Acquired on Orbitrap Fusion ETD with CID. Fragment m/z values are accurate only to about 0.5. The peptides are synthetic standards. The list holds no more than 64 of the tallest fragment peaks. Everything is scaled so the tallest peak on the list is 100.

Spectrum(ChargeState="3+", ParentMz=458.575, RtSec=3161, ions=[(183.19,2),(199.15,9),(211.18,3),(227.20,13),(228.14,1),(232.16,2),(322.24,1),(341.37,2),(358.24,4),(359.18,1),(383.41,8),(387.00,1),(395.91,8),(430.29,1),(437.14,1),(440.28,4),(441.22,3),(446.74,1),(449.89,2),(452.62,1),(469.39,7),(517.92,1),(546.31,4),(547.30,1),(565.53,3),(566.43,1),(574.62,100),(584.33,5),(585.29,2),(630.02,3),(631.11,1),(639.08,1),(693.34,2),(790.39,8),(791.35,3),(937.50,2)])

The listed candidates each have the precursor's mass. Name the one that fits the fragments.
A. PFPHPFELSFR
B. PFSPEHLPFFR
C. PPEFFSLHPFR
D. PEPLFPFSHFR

Best fit: D
Ion matches (b and y): 3 for A, 5 for B, 3 for C and 12 for D.

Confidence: 99%
Peaks accounted for: a2 199.15, b2 227.20, y9^3 383.41, y6^2 395.91, y7^2 469.39, y4 546.31, y4 iso1 547.30, y9-H2O^2 565.53, y9^2 574.62, b5 584.33, b5 iso1 585.29, y10-H2O^2 630.02, y5 693.34, y6 790.39, y6 iso1 791.35, y7 937.50